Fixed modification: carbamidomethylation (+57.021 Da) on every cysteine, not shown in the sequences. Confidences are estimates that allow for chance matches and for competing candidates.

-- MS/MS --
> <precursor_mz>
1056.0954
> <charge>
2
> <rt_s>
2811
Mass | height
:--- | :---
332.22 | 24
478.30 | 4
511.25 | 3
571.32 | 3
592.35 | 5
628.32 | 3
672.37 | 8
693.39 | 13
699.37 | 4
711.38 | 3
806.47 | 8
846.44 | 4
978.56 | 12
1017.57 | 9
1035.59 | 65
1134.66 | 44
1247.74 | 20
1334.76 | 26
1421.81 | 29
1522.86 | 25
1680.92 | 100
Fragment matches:
m/z 1680.92: y17+
m/z 1035.59: y10+
m/z 1134.66: y11+
m/z 1421.81: y14+
m/z 1334.76: y13+
m/z 1522.86: y15+
m/z 1247.74: y12+
m/z 693.39: y6+
m/z 978.56: y9+
m/z 1017.57: y10-H2O+
m/z 806.47: y7+
m/z 672.37: b7-H2O+
m/z 592.35: y5+
m/z 478.30: y4+
m/z 846.44: b9-H2O+
m/z 571.32: b6-H2O+
Sequence: LFAVGTTSSLVGTAITNAFIK
Confidence in the match: 99%
Runners-up: none found
Mods: none
Calculated monoisotopic mass: 2110.1674 Da
Matched intensity: 91%
Bonds covered: 12 of 20
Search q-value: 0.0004

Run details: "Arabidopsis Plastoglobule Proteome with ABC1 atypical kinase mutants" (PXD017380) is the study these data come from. The sample was obtained from Arabidopsis thaliana. Sample conditions: strain: Col-0; time: 2.5 weeks growth; medium: soil, 16 hour photoperiod. Cleavage enzyme: trypsin. Run on Q Exactive.